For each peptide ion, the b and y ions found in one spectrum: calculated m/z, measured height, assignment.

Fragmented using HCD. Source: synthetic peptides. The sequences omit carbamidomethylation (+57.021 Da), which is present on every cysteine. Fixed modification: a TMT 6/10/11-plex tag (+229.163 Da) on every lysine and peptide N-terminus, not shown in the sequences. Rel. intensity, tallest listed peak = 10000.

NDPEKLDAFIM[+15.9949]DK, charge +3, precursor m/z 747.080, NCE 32
344.213; 678 "b(1)"
376.276; 3389 "y(1)"
459.240; 8813 "b(2)"
491.303; 678 "y(2)"
521.800; 847 "b(5)++"
578.342; 1187 "b(6)++"
635.856; 10000 "b(7)++"
638.338; 678 "y(3)"
671.374; 1864 "b(8)++"
685.335; 508 "b(4)"
744.909; 2881 "b(9)++"
751.422; 508 "y(4)"
777.952; 339 "y(9)++"
801.451; 1864 "b(10)++"
874.968; 339 "b(11)++"
891.000; 5083 "y(11)++"
898.491; 339 "y(5)"
932.482; 1187 "b(12)++"
948.513; 170 "y(12)++"
969.528; 1694 "y(6)"
1084.555; 170 "y(7)"
1270.704; 170 "b(7)"
1341.741; 339 "b(8)"

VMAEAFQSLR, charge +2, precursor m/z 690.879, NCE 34
175.119; 6802 "y(1)"
288.203; 900 "y(2)"
329.239; 10000 "b(1)"
375.235; 1000 "y(3)"
460.279; 3799 "b(2)"
503.294; 800 "y(4)"
531.316; 2100 "b(3)"
650.362; 900 "y(5)"
660.359; 5601 "b(4)"
721.399; 4600 "y(6)"
731.396; 7402 "b(5)"
850.442; 2400 "y(7)"
878.464; 3999 "b(6)"
921.479; 3601 "y(8)"
1006.523; 2400 "b(7)"
1052.519; 9199 "y(9)"
1093.555; 1899 "b(8)"
1206.639; 1200 "b(9)"

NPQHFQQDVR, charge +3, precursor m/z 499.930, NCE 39
175.119; 4773 "y(1)"
274.187; 6138 "y(2)"
344.213; 10000 "b(1)"
353.695; 1818 "b(4)++"
389.214; 795 "y(3)"
427.230; 341 "b(5)++"
441.266; 1932 "b(2)"
465.233; 341 "y(7)++"
491.259; 454 "b(6)++"
517.273; 1364 "y(4)"
569.324; 9888 "b(3)"
612.802; 114 "b(8)++"
645.331; 2500 "y(5)"
706.383; 1023 "b(4)"
792.400; 3635 "y(6)"
853.452; 114 "b(5)"
929.459; 1136 "y(7)"

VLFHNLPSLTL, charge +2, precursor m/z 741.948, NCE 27
233.150; 700 "y(2)"
329.239; 300 "b(1)"
346.234; 300 "y(3)"
420.750; 3501 "b(5)++"
433.266; 100 "y(4)"
442.323; 400 "b(2)"
477.292; 8301 "b(6)++"
525.819; 1300 "b(7)++"
530.318; 10000 "y(5)"
569.335; 4199 "b(8)++"
589.391; 800 "b(3)"
625.877; 4900 "b(9)++"
643.403; 1100 "y(6)"
676.400; 6099 "b(10)++"
726.450; 1700 "b(4)"
757.445; 200 "y(7)"
840.493; 2900 "b(5)"
894.504; 200 "y(8)"
953.577; 9902 "b(6)"
1137.662; 200 "b(8)"
1154.657; 100 "y(10)"
1250.746; 100 "b(9)"

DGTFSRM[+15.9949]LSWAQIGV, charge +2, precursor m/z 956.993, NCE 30
175.108; 606 "y(2)"
288.192; 606 "y(3)"
345.197; 3030 "b(1)"
416.250; 606 "y(4)"
503.266; 303 "b(3)"
620.813; 303 "b(9)++"
650.335; 303 "b(4)"
713.853; 909 "b(10)++"
749.372; 1515 "b(11)++"
813.401; 10000 "b(12)++"
869.943; 4546 "b(13)++"
893.468; 606 "b(6)"
898.454; 1818 "b(14)++"
1497.736; 303 "b(11)"

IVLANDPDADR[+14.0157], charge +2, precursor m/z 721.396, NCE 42
189.135; 7598 "y(1)"
304.162; 300 "y(2)"
343.254; 6401 "b(1)"
375.199; 6802 "y(3)"
442.323; 4800 "b(2)"
490.226; 200 "y(4)"
555.407; 2600 "b(3)"
587.278; 10000 "y(5)"
626.444; 1300 "b(4)"
702.305; 100 "y(6)"
740.487; 500 "b(5)"
816.348; 100 "y(7)"
855.514; 1700 "b(6)"
887.385; 300 "y(8)"
1000.469; 300 "y(9)"
1067.593; 100 "b(8)"
1099.538; 400 "y(10)"

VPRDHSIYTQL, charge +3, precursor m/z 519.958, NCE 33
132.102; 2600 "y(1)"
260.160; 500 "y(2)"
329.239; 600 "b(1)"
349.213; 400 "b(4)++"
361.208; 200 "y(3)"
417.743; 600 "b(5)++"
461.259; 3799 "b(6)++"
517.801; 8999 "b(7)++"
599.333; 10000 "b(8)++"
649.856; 4099 "b(9)++"
697.419; 400 "b(4)"
713.886; 3501 "b(10)++"

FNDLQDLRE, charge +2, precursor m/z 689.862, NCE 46
148.060; 200 "y(1)"
304.162; 1000 "y(2)"
377.239; 1899 "b(1)"
417.246; 9902 "y(3)"
491.282; 1600 "b(2)"
532.273; 400 "y(4)"
606.308; 10000 "b(3)"
660.331; 100 "y(5)"
719.393; 1400 "b(4)"
773.415; 1400 "y(6)"
847.451; 500 "b(5)"
888.442; 100 "y(7)"
962.478; 1300 "b(6)"
1002.485; 100 "y(8)"

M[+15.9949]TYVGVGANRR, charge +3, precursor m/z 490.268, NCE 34
166.114; 300 "y(2)++"
175.119; 3701 "y(1)"
223.135; 200 "y(3)++"
258.654; 400 "y(4)++"
287.164; 1600 "y(5)++"
331.220; 200 "y(2)"
336.699; 1000 "y(6)++"
365.209; 1400 "y(7)++"
377.206; 400 "b(1)"
414.744; 700 "y(8)++"
445.263; 1100 "y(3)"
478.253; 2100 "b(2)"
496.275; 10000 "y(9)++"
516.300; 400 "y(4)"
546.799; 2200 "y(10)++"
573.322; 2200 "y(5)"
641.317; 1600 "b(3)"
647.842; 500 "b(10)++"
672.390; 300 "y(6)"
729.411; 800 "y(7)"
740.385; 500 "b(4)"
797.406; 1600 "b(5)"
828.480; 100 "y(8)"
896.475; 100 "b(6)"

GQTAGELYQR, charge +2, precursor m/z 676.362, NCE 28
175.119; 7202 "y(1)"
287.192; 2200 "b(1)"
303.178; 1200 "y(2)"
415.250; 3301 "b(2)"
466.241; 1000 "y(3)"
516.298; 1899 "b(3)"
579.325; 7798 "y(4)"
587.335; 3000 "b(4)"
644.357; 1600 "b(5)"
765.389; 1500 "y(6)"
773.399; 10000 "b(6)"
836.426; 1801 "y(7)"
886.483; 7202 "b(7)"
937.474; 2000 "y(8)"
1049.547; 3601 "b(8)"
1065.532; 1000 "y(9)"
1177.605; 2800 "b(9)"

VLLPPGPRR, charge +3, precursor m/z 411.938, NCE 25
175.119; 1400 "y(1)"
214.640; 200 "y(3)++"
243.151; 100 "y(4)++"
291.677; 500 "y(5)++"
329.239; 900 "b(1)"
340.204; 5400 "y(6)++"
396.746; 400 "y(7)++"
428.273; 500 "y(3)"
442.323; 4700 "b(2)"
453.288; 1000 "y(8)++"
485.294; 1000 "y(4)"
530.347; 1400 "b(8)++"
555.407; 10000 "b(3)"
582.347; 3401 "y(5)"
679.400; 1200 "y(6)"
806.534; 100 "b(6)"

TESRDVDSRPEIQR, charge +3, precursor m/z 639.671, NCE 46
175.119; 8901 "y(1)"
303.178; 1200 "y(2)"
321.682; 1801 "y(5)++"
331.218; 1600 "b(1)"
352.200; 600 "b(4)++"
409.714; 2000 "b(5)++"
416.262; 3899 "y(3)"
443.249; 8799 "y(7)++"
459.248; 400 "b(6)++"
460.260; 2600 "b(2)"
516.762; 2500 "b(7)++"
545.304; 1500 "y(4)"
547.292; 1000 "b(3)"
550.296; 700 "y(9)++"
560.278; 400 "b(8)++"
642.357; 10000 "y(5)"
703.394; 700 "b(4)"
729.376; 2600 "y(12)++"
818.421; 1100 "b(5)"
1032.516; 1700 "b(7)"

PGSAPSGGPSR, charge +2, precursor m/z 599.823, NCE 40
175.119; 10000 "y(1)"
262.151; 300 "y(2)"
327.223; 200 "b(1)"
359.204; 800 "y(3)"
384.244; 1700 "b(2)"
416.225; 700 "y(4)"
471.276; 4700 "b(3)"
473.247; 1000 "y(5)"
542.314; 8398 "b(4)"
560.279; 300 "y(6)"
657.331; 5098 "y(7)"
726.398; 1899 "b(6)"
728.369; 2300 "y(8)"
783.420; 2500 "b(7)"
815.401; 1400 "y(9)"
840.441; 5898 "b(8)"
872.422; 2300 "y(10)"